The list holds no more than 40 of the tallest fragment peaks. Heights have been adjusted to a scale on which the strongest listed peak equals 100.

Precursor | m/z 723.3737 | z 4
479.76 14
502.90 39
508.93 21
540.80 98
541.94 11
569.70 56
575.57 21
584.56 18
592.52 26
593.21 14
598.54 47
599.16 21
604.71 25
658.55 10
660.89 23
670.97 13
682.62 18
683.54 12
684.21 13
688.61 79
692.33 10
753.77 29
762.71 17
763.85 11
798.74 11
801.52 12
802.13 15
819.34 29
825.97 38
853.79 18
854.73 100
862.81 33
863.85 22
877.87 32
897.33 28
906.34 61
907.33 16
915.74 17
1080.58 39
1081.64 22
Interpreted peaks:
mz,ion
1080.58,y_10
540.80,y_10++
584.56,y_11++ +S
801.52,b_8
762.71,b_16++
508.93,b_16+++
862.81,b_18++ +LS
906.34,b_19++ +S
692.33,y_6-H2O
1081.64,y_10 isotope
Peptide call: KPPRPGAPGHLGSLASLSSPADSYN(deam)EGVK
Posterior probability: 65%
Other contenders: something unlisted, probability 35%
Precursor neutral mass: 2889.466 Da

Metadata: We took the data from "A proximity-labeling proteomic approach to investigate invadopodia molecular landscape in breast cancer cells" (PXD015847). organism=Homo sapiens. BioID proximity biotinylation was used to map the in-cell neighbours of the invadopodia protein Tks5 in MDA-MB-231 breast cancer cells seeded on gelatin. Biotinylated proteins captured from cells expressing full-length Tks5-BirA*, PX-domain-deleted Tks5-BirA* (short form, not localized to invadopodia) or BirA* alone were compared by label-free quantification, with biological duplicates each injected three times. The sample: strain: MDA-MB-231; material: cells; extract: avidin pulldown of biotinylated proteins. The digestion used trypsin. These spectra were measured on LTQ Orbitrap Velos. Fragments were measured at unit resolution, so match them within 0.5 m/z.